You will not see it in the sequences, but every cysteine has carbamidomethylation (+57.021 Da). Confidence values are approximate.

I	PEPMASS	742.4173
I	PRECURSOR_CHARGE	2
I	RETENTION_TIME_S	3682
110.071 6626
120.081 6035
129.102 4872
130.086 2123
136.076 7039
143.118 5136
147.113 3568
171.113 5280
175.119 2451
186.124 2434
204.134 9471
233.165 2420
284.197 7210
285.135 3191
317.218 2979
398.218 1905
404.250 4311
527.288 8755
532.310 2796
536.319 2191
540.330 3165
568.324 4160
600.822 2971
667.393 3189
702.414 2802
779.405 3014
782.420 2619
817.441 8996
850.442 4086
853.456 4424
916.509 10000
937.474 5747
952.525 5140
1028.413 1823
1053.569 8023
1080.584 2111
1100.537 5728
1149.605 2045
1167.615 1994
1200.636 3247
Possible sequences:
- GILFHVDAVQSLGK [near certain]
Formula: C68H110N18O19; Theoretical neutral mass: 1482.8195 Da; Error: +0.4 ppm; Backbone bonds with an ion: 12 of 13; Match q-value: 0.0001; From protein: Cysteine desulfurase IscS (nifS, A0A857DIL3); Protein positions: 170-183; Protein's organism: Dehalobacter restrictus; Precursor neutral mass: 1482.820 Da; Order not shown by the fragments: G1-I2
What each peak is: 916.509 [y9+], 204.134 [y2+], 817.441 [y8+], 527.288 [y10++], 1053.569 [y10+], 284.197 [b3+], 110.071 [immonium H], 120.081 [immonium F], 171.113 [b2+], 952.525 [b9+], 143.118 [a2+], 129.102 [y1-H2O+], 853.456 [b8+], 404.250 [y4+], 568.324 [b5+], 147.113 [y1+], 1200.636 [y11+], 285.135 [internal FH], 667.393 [b6+], 540.330 [a5+], 317.218 [y3+], 600.822 [y11++], 702.414 [y7+], 532.310 [y5+], 782.420 [b7+], 186.124 [y2-H2O+], 130.086 [y1-NH3+], 1080.584 [b10+], 1149.605 [b11-H2O+], 1167.615 [b11+], 398.218 [internal LFH]

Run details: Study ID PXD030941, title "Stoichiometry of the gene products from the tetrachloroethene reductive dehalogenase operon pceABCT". The material is from Dehalobacter restrictus. Protease: trypsin. Which instrument and fragmentation? Orbitrap Exploris 480 and HCD.